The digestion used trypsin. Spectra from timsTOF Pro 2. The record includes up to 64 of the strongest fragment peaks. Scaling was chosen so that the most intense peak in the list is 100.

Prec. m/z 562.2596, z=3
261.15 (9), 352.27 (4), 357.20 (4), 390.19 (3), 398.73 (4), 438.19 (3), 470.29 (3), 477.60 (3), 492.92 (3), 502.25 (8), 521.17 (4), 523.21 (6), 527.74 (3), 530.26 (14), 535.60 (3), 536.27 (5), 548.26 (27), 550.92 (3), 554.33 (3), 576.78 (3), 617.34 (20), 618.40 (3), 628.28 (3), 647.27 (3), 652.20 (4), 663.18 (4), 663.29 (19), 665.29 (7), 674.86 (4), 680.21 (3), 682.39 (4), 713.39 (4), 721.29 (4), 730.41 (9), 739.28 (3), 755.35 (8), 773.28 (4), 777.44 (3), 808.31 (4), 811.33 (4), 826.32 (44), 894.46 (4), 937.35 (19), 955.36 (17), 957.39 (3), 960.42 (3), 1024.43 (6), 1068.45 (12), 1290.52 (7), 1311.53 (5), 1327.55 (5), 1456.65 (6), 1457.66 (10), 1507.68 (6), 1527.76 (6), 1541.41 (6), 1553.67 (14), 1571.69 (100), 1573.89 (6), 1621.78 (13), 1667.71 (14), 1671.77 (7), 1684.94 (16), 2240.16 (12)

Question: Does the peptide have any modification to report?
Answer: Yes, it carries oxidation on M5 and dioxidation on M8.

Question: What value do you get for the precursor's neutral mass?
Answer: Neutral mass = 3 × (m/z − 1.00728) = 1683.757 Da.

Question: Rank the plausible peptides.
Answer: IDKLM[Oxidation]IEM[Dioxidation]DGTENK (confidence 90%)

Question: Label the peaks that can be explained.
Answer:
261.15	y2
390.19	y3
548.26	y5
663.29	y6
826.32	y7
955.36	y8
1068.45	y9
1456.65	y12
1571.69	y13
470.29	b4
617.34	b5
730.41	b6
530.26	y5-H2O
808.31	y7-H2O
937.35	y8-H2O
1311.53	y11-NH3
1553.67	y13-H2O
713.39	b6-NH3
357.20	b6-NH3++
1457.66	y12 iso1